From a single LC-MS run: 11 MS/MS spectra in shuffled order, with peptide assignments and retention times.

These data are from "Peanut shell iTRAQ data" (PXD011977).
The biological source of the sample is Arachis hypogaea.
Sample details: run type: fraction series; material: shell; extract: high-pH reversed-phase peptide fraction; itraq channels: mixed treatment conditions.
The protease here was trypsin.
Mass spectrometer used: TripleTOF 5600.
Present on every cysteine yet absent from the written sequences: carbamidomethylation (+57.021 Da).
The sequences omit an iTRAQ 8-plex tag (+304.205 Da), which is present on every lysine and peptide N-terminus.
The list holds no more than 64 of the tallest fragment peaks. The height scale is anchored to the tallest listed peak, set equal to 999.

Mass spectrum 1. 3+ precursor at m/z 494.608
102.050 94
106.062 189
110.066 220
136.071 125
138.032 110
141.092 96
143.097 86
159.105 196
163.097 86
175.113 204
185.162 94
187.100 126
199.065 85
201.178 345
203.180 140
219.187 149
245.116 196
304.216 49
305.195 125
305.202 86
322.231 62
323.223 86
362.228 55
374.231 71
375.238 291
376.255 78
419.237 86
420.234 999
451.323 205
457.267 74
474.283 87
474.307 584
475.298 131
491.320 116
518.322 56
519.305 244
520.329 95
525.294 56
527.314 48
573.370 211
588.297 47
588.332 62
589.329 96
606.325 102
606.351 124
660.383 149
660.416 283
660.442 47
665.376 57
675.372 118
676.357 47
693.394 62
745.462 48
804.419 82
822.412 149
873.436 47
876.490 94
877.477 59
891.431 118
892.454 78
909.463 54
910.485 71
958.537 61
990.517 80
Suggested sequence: DVSSESVVISR
Match confidence: 0.99
Explained peaks:
102.050 94 ?
106.062 189 ?
110.066 220 ?
136.071 125 ?
138.032 110 ?
141.092 96 ?
143.097 86 ?
159.105 196 ?
163.097 86 ?
175.113 204 ?
185.162 94 ?
187.100 126 ?
199.065 85 ?
201.178 345 ?
203.180 140 ?
219.187 149 ?
245.116 196 ?
304.216 49 ?
305.195 125 ?
305.202 86 ?
322.231 62 ?
323.223 86 ?
362.228 55 ?
374.231 71 ?
375.238 291 y3
376.255 78 ?
419.237 86 ?
420.234 999 b1
451.323 205 ?
457.267 74 ?
474.283 87 ?
474.307 584 y4
475.298 131 ?
491.320 116 a2
518.322 56 ?
519.305 244 b2
520.329 95 ?
525.294 56 ?
527.314 48 ?
573.370 211 y5
588.297 47 ?
588.332 62 b3-H2O
589.329 96 ?
606.325 102 ?
606.351 124 b3
660.383 149 ?
660.416 283 y6
660.442 47 ?
665.376 57 ?
675.372 118 b4-H2O
676.357 47 ?
693.394 62 ?
745.462 48 ?
804.419 82 b5-H2O
822.412 149 b5
873.436 47 ?
876.490 94 y8
877.477 59 ?
891.431 118 b6-H2O
892.454 78 ?
909.463 54 b6
910.485 71 ?
958.537 61 ?
990.517 80 b7-H2O
tR = 11.5 min

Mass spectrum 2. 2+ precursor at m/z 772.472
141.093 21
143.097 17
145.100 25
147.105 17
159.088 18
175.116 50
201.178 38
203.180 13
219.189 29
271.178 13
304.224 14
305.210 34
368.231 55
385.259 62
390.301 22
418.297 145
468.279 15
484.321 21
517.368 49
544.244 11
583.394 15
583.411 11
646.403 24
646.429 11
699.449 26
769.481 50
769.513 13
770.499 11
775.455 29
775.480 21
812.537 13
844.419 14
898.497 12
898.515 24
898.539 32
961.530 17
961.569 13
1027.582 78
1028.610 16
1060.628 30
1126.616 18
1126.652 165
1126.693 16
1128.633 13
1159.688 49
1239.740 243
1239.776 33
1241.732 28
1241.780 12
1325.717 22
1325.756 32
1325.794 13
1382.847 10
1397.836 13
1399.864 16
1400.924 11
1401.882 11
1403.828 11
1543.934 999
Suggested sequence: LVEEWVVPLR
Match confidence: 0.99
Explained peaks:
141.093 21 ?
143.097 17 ?
145.100 25 ?
147.105 17 ?
159.088 18 ?
175.116 50 y1
201.178 38 ?
203.180 13 ?
219.189 29 ?
271.178 13 y2-NH3
304.224 14 ?
305.210 34 tag ion
368.231 55 y3-NH3
385.259 62 y3
390.301 22 a1
418.297 145 b1
468.279 15 ?
484.321 21 y4
517.368 49 b2
544.244 11 internal-VEEW
583.394 15 y5
583.411 11 ?
646.403 24 b3
646.429 11 ?
699.449 26 ?
769.481 50 y6
769.513 13 ?
770.499 11 ?
775.455 29 b4
775.480 21 ?
812.537 13 ?
844.419 14 ?
898.497 12 ?
898.515 24 y7
898.539 32 ?
961.530 17 b5
961.569 13 ?
1027.582 78 ?
1028.610 16 ?
1060.628 30 ?
1126.616 18 y9
1126.652 165 ?
1126.693 16 ?
1128.633 13 ?
1159.688 49 b7
1239.740 243 ?
1239.776 33 ?
1241.732 28 ?
1241.780 12 ?
1325.717 22 ?
1325.756 32 ?
1325.794 13 ?
1382.847 10 ?
1397.836 13 ?
1399.864 16 ?
1400.924 11 ?
1401.882 11 ?
1403.828 11 ?
1543.934 999 ?
tR = 43.3 min

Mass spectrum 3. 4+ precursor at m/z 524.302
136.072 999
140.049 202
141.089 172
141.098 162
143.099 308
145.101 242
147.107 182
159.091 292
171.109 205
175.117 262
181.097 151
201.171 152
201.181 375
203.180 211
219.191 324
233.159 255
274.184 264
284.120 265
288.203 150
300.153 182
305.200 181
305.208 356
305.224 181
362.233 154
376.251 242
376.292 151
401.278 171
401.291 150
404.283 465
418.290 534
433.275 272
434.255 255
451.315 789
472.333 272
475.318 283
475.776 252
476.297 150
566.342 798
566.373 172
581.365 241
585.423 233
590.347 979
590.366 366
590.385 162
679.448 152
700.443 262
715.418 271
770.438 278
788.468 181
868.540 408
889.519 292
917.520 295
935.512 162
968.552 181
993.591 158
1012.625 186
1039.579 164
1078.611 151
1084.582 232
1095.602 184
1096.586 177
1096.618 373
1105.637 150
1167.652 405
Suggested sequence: VADPTFIGYFIDK
Match confidence: 0.99
Explained peaks:
136.072 999 ?
140.049 202 ?
141.089 172 ?
141.098 162 ?
143.099 308 ?
145.101 242 ?
147.107 182 ?
159.091 292 ?
171.109 205 ?
175.117 262 ?
181.097 151 ?
201.171 152 ?
201.181 375 ?
203.180 211 ?
219.191 324 ?
233.159 255 ?
274.184 264 ?
284.120 265 ?
288.203 150 ?
300.153 182 ?
305.200 181 ?
305.208 356 ?
305.224 181 ?
362.233 154 ?
376.251 242 ?
376.292 151 a1
401.278 171 ?
401.291 150 ?
404.283 465 b1
418.290 534 ?
433.275 272 ?
434.255 255 ?
451.315 789 y1
472.333 272 ?
475.318 283 b2
475.776 252 ?
476.297 150 ?
566.342 798 y2
566.373 172 ?
581.365 241 ?
585.423 233 ?
590.347 979 b3
590.366 366 ?
590.385 162 ?
679.448 152 ?
700.443 262 ?
715.418 271 ?
770.438 278 b5-H2O
788.468 181 ?
868.540 408 ?
889.519 292 ?
917.520 295 b6-H2O
935.512 162 b6
968.552 181 ?
993.591 158 ?
1012.625 186 ?
1039.579 164 ?
1078.611 151 ?
1084.582 232 ?
1095.602 184 ?
1096.586 177 ?
1096.618 373 ?
1105.637 150 b8
1167.652 405 ?
tR = 47.9 min

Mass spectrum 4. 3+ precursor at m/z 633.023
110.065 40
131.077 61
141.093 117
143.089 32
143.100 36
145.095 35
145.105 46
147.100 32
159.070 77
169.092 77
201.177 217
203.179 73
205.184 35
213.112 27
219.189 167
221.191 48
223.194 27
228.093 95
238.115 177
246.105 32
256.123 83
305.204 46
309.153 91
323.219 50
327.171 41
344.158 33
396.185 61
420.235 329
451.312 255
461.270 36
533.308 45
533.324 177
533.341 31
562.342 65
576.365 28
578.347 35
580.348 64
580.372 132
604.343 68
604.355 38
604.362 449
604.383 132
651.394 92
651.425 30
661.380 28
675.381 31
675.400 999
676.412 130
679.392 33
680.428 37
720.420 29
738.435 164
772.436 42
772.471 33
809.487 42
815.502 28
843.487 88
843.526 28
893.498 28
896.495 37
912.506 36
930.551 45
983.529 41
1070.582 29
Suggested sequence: DIAAPASASASAEK
Match confidence: 0.99
Explained peaks:
110.065 40 ?
131.077 61 ?
141.093 117 ?
143.089 32 ?
143.100 36 ?
145.095 35 ?
145.105 46 ?
147.100 32 ?
159.070 77 ?
169.092 77 ?
201.177 217 ?
203.179 73 ?
205.184 35 ?
213.112 27 ?
219.189 167 ?
221.191 48 ?
223.194 27 ?
228.093 95 ?
238.115 177 ?
246.105 32 ?
256.123 83 ?
305.204 46 ?
309.153 91 ?
323.219 50 ?
327.171 41 ?
344.158 33 ?
396.185 61 ?
420.235 329 b1
451.312 255 y1
461.270 36 ?
533.308 45 ?
533.324 177 b2
533.341 31 ?
562.342 65 y2-H2O
576.365 28 a3
578.347 35 ?
580.348 64 ?
580.372 132 y2
604.343 68 ?
604.355 38 ?
604.362 449 b3
604.383 132 ?
651.394 92 y3
651.425 30 ?
661.380 28 ?
675.381 31 ?
675.400 999 b4
676.412 130 ?
679.392 33 ?
680.428 37 ?
720.420 29 y4-H2O
738.435 164 y4
772.436 42 b5
772.471 33 ?
809.487 42 ?
815.502 28 ?
843.487 88 b6
843.526 28 ?
893.498 28 ?
896.495 37 y6
912.506 36 b7-H2O
930.551 45 ?
983.529 41 b8-H2O
1070.582 29 b9-H2O
tR = 9.1 min

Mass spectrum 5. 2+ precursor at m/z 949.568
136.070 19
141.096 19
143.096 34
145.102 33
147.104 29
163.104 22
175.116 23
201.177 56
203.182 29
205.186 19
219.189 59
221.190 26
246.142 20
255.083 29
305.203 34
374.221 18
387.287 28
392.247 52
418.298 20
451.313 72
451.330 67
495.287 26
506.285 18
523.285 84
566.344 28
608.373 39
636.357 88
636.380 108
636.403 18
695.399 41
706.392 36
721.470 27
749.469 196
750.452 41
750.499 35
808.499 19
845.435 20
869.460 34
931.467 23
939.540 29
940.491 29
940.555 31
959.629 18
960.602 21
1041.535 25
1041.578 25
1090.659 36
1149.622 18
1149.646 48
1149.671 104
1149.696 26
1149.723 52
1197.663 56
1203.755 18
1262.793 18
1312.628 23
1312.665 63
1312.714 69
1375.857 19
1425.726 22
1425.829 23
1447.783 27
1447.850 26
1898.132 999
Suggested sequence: SMLLPLMIEDK
Match confidence: 0.99
Explained peaks:
136.070 19 ?
141.096 19 ?
143.096 34 ?
145.102 33 ?
147.104 29 ?
163.104 22 ?
175.116 23 ?
201.177 56 ?
203.182 29 ?
205.186 19 ?
219.189 59 ?
221.190 26 ?
246.142 20 ?
255.083 29 ?
305.203 34 ?
374.221 18 ?
387.287 28 ?
392.247 52 b1
418.298 20 ?
451.313 72 y1
451.330 67 ?
495.287 26 a2
506.285 18 ?
523.285 84 b2
566.344 28 y2
608.373 39 a3
636.357 88 ?
636.380 108 b3
636.403 18 ?
695.399 41 y3
706.392 36 ?
721.470 27 ?
749.469 196 ?
750.452 41 ?
750.499 35 ?
808.499 19 ?
845.435 20 ?
869.460 34 ?
931.467 23 ?
939.540 29 ?
940.491 29 ?
940.555 31 precursor-H2O^2
959.629 18 ?
960.602 21 ?
1041.535 25 ?
1041.578 25 ?
1090.659 36 ?
1149.622 18 ?
1149.646 48 y7
1149.671 104 ?
1149.696 26 ?
1149.723 52 ?
1197.663 56 ?
1203.755 18 ?
1262.793 18 ?
1312.628 23 ?
1312.665 63 ?
1312.714 69 ?
1375.857 19 ?
1425.726 22 ?
1425.829 23 ?
1447.783 27 b10
1447.850 26 ?
1898.132 999 ?
tR = 42.9 min

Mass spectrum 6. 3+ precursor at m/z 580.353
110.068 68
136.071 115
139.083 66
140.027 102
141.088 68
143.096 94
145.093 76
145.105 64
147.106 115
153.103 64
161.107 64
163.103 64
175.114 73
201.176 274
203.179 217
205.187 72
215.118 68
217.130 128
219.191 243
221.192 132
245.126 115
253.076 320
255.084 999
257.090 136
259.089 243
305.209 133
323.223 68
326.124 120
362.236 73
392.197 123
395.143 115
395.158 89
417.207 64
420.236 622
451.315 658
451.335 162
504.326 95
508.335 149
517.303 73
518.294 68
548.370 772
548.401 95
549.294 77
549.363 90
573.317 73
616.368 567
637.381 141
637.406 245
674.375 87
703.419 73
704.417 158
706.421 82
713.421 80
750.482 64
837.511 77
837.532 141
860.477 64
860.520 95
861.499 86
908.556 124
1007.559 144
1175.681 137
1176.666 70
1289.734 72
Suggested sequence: DPVPFFLAPK
Match confidence: 0.99
Explained peaks:
110.068 68 ?
136.071 115 ?
139.083 66 ?
140.027 102 ?
141.088 68 ?
143.096 94 ?
145.093 76 ?
145.105 64 ?
147.106 115 ?
153.103 64 ?
161.107 64 ?
163.103 64 ?
175.114 73 ?
201.176 274 ?
203.179 217 ?
205.187 72 ?
215.118 68 ?
217.130 128 ?
219.191 243 ?
221.192 132 ?
245.126 115 ?
253.076 320 ?
255.084 999 ?
257.090 136 ?
259.089 243 ?
305.209 133 ?
323.223 68 ?
326.124 120 ?
362.236 73 ?
392.197 123 internal-PFF
395.143 115 ?
395.158 89 ?
417.207 64 ?
420.236 622 b1
451.315 658 y1
451.335 162 ?
504.326 95 ?
508.335 149 ?
517.303 73 b2
518.294 68 ?
548.370 772 y2
548.401 95 ?
549.294 77 ?
549.363 90 ?
573.317 73 ?
616.368 567 b3
637.381 141 ?
637.406 245 ?
674.375 87 ?
703.419 73 ?
704.417 158 ?
706.421 82 ?
713.421 80 b4
750.482 64 ?
837.511 77 ?
837.532 141 ?
860.477 64 b5
860.520 95 ?
861.499 86 ?
908.556 124 ?
1007.559 144 b6
1175.681 137 ?
1176.666 70 ?
1289.734 72 ?
tR = 35.9 min

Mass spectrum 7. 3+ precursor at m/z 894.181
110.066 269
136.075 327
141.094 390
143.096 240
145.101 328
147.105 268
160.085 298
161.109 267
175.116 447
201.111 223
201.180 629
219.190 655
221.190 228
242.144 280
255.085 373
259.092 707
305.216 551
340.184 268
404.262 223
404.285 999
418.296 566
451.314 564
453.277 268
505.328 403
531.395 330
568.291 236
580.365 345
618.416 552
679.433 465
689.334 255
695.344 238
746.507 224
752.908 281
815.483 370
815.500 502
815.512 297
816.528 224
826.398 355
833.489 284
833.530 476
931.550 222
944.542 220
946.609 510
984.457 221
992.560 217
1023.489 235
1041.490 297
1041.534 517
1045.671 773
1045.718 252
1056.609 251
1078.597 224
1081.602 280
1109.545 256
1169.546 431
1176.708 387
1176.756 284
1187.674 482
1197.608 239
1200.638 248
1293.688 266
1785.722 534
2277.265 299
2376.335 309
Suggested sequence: VTLQSIVMPLSEFDHVEK
Match confidence: 0.99
Explained peaks:
110.066 269 ?
136.075 327 ?
141.094 390 ?
143.096 240 ?
145.101 328 ?
147.105 268 ?
160.085 298 ?
161.109 267 ?
175.116 447 ?
201.111 223 ?
201.180 629 ?
219.190 655 ?
221.190 228 ?
242.144 280 ?
255.085 373 ?
259.092 707 ?
305.216 551 tag ion
340.184 268 ?
404.262 223 ?
404.285 999 b1
418.296 566 ?
451.314 564 y1
453.277 268 ?
505.328 403 b2
531.395 330 ?
568.291 236 ?
580.365 345 y2
618.416 552 b3
679.433 465 y3
689.334 255 ?
695.344 238 ?
746.507 224 ?
752.908 281 y10^2
815.483 370 ?
815.500 502 b5-H2O
815.512 297 ?
816.528 224 ?
826.398 355 ?
833.489 284 ?
833.530 476 ?
931.550 222 ?
944.542 220 ?
946.609 510 b6
984.457 221 ?
992.560 217 ?
1023.489 235 ?
1041.490 297 ?
1041.534 517 ?
1045.671 773 b7
1045.718 252 ?
1056.609 251 ?
1078.597 224 y6
1081.602 280 ?
1109.545 256 ?
1169.546 431 ?
1176.708 387 b8
1176.756 284 ?
1187.674 482 ?
1197.608 239 ?
1200.638 248 ?
1293.688 266 ?
1785.722 534 ?
2277.265 299 y17
2376.335 309 ?
tR = 47.8 min

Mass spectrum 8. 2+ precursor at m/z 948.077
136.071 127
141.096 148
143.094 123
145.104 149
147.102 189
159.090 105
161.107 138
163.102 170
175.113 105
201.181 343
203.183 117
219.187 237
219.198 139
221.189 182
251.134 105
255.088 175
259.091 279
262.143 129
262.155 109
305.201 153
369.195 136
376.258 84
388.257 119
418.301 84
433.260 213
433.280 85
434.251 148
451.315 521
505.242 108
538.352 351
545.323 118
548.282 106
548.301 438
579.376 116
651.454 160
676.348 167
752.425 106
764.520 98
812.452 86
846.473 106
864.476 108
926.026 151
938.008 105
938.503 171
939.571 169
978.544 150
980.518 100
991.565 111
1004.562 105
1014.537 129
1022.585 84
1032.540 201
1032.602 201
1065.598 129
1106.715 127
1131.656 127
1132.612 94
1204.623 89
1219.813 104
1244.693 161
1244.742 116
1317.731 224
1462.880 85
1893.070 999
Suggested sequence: QDQLGWVLLSK
Match confidence: 0.99
Explained peaks:
136.071 127 ?
141.096 148 ?
143.094 123 ?
145.104 149 ?
147.102 189 ?
159.090 105 imm. W
161.107 138 ?
163.102 170 ?
175.113 105 ?
201.181 343 ?
203.183 117 ?
219.187 237 ?
219.198 139 ?
221.189 182 ?
251.134 105 ?
255.088 175 ?
259.091 279 ?
262.143 129 ?
262.155 109 ?
305.201 153 ?
369.195 136 ?
376.258 84 ?
388.257 119 ?
418.301 84 ?
433.260 213 ?
433.280 85 b1
434.251 148 ?
451.315 521 y1
505.242 108 ?
538.352 351 y2
545.323 118 ?
548.282 106 ?
548.301 438 b2
579.376 116 ?
651.454 160 ?
676.348 167 b3
752.425 106 ?
764.520 98 y4
812.452 86 ?
846.473 106 b5
864.476 108 ?
926.026 151 ?
938.008 105 ?
938.503 171 ?
939.571 169 ?
978.544 150 ?
980.518 100 ?
991.565 111 ?
1004.562 105 ?
1014.537 129 b6-H2O
1022.585 84 ?
1032.540 201 b6
1032.602 201 ?
1065.598 129 ?
1106.715 127 ?
1131.656 127 ?
1132.612 94 ?
1204.623 89 ?
1219.813 104 ?
1244.693 161 b8
1244.742 116 ?
1317.731 224 ?
1462.880 85 y10
1893.070 999 ?
tR = 37.7 min

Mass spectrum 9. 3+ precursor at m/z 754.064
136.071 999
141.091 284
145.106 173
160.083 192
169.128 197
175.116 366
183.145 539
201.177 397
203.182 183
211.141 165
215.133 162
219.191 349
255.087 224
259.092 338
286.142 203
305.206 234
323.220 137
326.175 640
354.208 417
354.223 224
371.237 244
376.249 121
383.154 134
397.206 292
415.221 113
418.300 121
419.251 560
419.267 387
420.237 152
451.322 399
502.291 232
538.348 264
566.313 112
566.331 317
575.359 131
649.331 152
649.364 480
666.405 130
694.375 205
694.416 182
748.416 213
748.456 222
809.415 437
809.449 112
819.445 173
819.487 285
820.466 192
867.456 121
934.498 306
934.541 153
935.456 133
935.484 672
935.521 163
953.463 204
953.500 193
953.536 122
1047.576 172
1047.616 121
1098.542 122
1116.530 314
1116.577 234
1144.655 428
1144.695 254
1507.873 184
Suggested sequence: NFQDGSYPIDAVFMPVR
Match confidence: 0.99
Explained peaks:
136.071 999 ?
141.091 284 ?
145.106 173 ?
160.083 192 ?
169.128 197 ?
175.116 366 y1
183.145 539 ?
201.177 397 ?
203.182 183 ?
211.141 165 ?
215.133 162 ?
219.191 349 ?
255.087 224 ?
259.092 338 ?
286.142 203 internal-DAV
305.206 234 ?
323.220 137 ?
326.175 640 ?
354.208 417 y3-NH3
354.223 224 ?
371.237 244 y3
376.249 121 ?
383.154 134 ?
397.206 292 internal-PIDA
415.221 113 ?
418.300 121 ?
419.251 560 b1
419.267 387 ?
420.237 152 ?
451.322 399 ?
502.291 232 ?
538.348 264 ?
566.313 112 ?
566.331 317 b2
575.359 131 ?
649.331 152 ?
649.364 480 ?
666.405 130 ?
694.375 205 b3
694.416 182 ?
748.416 213 y6
748.456 222 ?
809.415 437 b4
809.449 112 ?
819.445 173 y7
819.487 285 ?
820.466 192 ?
867.456 121 ?
934.498 306 y8
934.541 153 ?
935.456 133 b6-H2O
935.484 672 ?
935.521 163 ?
953.463 204 b6
953.500 193 ?
953.536 122 ?
1047.576 172 y9
1047.616 121 ?
1098.542 122 ?
1116.530 314 b7
1116.577 234 ?
1144.655 428 ?
1144.695 254 ?
1507.873 184 ?
tR = 43.4 min

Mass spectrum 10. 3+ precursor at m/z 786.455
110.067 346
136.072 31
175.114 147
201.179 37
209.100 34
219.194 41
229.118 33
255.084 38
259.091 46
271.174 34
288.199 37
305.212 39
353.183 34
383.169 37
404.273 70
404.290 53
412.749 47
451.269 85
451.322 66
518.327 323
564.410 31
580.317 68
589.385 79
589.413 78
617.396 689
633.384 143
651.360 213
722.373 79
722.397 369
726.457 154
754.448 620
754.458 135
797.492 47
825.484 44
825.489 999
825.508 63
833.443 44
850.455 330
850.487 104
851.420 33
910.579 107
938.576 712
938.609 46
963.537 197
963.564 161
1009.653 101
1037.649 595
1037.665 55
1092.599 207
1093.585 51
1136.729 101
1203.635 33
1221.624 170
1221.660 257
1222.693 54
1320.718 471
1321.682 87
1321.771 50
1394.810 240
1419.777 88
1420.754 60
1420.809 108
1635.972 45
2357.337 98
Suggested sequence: VNVHALVVEELQAAEYLR
Match confidence: 0.99
Explained peaks:
110.067 346 ?
136.072 31 ?
175.114 147 ?
201.179 37 ?
209.100 34 ?
219.194 41 ?
229.118 33 internal-VE
255.084 38 ?
259.091 46 ?
271.174 34 y2-NH3
288.199 37 y2
305.212 39 tag ion
353.183 34 y6-NH3^2
383.169 37 ?
404.273 70 b1
404.290 53 ?
412.749 47 ?
451.269 85 y3
451.322 66 ?
518.327 323 b2
564.410 31 ?
580.317 68 y4
589.385 79 ?
589.413 78 ?
617.396 689 b3
633.384 143 b9^2
651.360 213 y5
722.373 79 y6
722.397 369 ?
726.457 154 a4
754.448 620 b4
754.458 135 ?
797.492 47 ?
825.484 44 ?
825.489 999 b5
825.508 63 ?
833.443 44 ?
850.455 330 y7
850.487 104 ?
851.420 33 ?
910.579 107 a6
938.576 712 b6
938.609 46 ?
963.537 197 y8
963.564 161 ?
1009.653 101 a7
1037.649 595 b7
1037.665 55 ?
1092.599 207 ?
1093.585 51 ?
1136.729 101 b8
1203.635 33 ?
1221.624 170 y10
1221.660 257 ?
1222.693 54 ?
1320.718 471 ?
1321.682 87 ?
1321.771 50 ?
1394.810 240 b10
1419.777 88 y12
1420.754 60 ?
1420.809 108 ?
1635.972 45 b12
2357.337 98 precursor
tR = 50.1 min

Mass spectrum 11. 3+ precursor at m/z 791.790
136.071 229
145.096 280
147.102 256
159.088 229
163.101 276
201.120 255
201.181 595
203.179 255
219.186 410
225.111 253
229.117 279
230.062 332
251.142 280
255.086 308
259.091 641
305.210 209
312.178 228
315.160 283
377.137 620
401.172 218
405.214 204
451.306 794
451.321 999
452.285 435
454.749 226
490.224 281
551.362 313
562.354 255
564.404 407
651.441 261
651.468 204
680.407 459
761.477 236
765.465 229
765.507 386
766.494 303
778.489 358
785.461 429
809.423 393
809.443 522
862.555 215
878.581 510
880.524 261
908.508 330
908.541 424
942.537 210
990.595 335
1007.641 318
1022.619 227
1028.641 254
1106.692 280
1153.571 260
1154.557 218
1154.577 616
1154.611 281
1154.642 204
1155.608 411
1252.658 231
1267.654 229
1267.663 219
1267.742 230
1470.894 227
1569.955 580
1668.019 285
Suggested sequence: FVEEVMDLVELNSLK
Match confidence: 0.99
Explained peaks:
136.071 229 ?
145.096 280 ?
147.102 256 ?
159.088 229 ?
163.101 276 ?
201.120 255 ?
201.181 595 ?
203.179 255 ?
219.186 410 ?
225.111 253 ?
229.117 279 ?
230.062 332 ?
251.142 280 ?
255.086 308 ?
259.091 641 ?
305.210 209 ?
312.178 228 ?
315.160 283 ?
377.137 620 ?
401.172 218 ?
405.214 204 ?
451.306 794 ?
451.321 999 y1
452.285 435 b1
454.749 226 ?
490.224 281 ?
551.362 313 b2
562.354 255 ?
564.404 407 y2
651.441 261 y3
651.468 204 ?
680.407 459 b3
761.477 236 ?
765.465 229 y4
765.507 386 ?
766.494 303 ?
778.489 358 ?
785.461 429 ?
809.423 393 ?
809.443 522 b4
862.555 215 ?
878.581 510 y5
880.524 261 ?
908.508 330 b5
908.541 424 ?
942.537 210 ?
990.595 335 y6-NH3
1007.641 318 ?
1022.619 227 ?
1028.641 254 ?
1106.692 280 y7
1153.571 260 ?
1154.557 218 ?
1154.577 616 b7
1154.611 281 ?
1154.642 204 ?
1155.608 411 ?
1252.658 231 ?
1267.654 229 b8
1267.663 219 ?
1267.742 230 ?
1470.894 227 ?
1569.955 580 ?
1668.019 285 ?
tR = 62.6 min